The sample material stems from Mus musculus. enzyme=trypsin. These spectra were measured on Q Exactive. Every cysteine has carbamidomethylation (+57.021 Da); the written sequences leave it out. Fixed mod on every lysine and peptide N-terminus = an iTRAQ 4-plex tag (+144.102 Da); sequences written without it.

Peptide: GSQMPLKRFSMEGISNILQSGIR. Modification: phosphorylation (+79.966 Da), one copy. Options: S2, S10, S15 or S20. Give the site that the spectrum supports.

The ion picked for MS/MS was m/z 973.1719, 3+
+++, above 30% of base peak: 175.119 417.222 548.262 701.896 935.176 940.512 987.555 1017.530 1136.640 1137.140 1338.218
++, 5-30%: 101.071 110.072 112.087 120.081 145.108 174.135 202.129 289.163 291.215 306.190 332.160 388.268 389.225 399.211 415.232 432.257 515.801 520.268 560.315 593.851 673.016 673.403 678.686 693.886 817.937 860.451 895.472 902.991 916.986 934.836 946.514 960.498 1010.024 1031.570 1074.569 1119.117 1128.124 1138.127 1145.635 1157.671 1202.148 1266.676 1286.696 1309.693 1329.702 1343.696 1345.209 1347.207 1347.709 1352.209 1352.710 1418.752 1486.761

Placement on S10 fits y9 at 987.555, y11 at 1157.671 and y12 at 1286.696; placement on S15 does not. The modification must be on S10, not on S2, to fit b3 at 417.222, b4 at 548.262 and b8^2 at 593.851. Judged by y6 at 673.403, y9 at 987.555 and y11 at 1157.671, the fit is to S10 and not to S20. Position of the modification: S10. Written out: GSQMPLKRFS[Phospho]MEGISNILQSGIR.

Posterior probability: 0.99
Ion assignments:
ion	m/z
immonium Q	101.071
immonium R-NH3	112.087
immonium F	120.081
cleaved tag	145.108
a1	174.135
y1	175.119
b1	202.129
b2	289.163
a3	389.225
b3-H2O	399.211
y4-NH3	415.232
b3	417.222
y4	432.257
b7^2	515.801
a4	520.268
b4	548.262
y5	560.315
b8^2	593.851
y6	673.403
b10-H3PO4^2	701.896
b13-H3PO4^2	860.451
y16-H3PO4^2	895.472
b14-H3PO4^2	916.986
p-H3PO4^3	940.512
b15-H3PO4^2	960.498
y9	987.555
b16-H3PO4^2	1017.530
y17-H3PO4^2	1031.570
y19-H3PO4^2	1136.640
y19-H3PO4^2 isotope	1137.140
y11	1157.671
b21-H3PO4^2	1266.676
y12	1286.696
y22-H3PO4^2	1309.693
y14-H3PO4	1486.761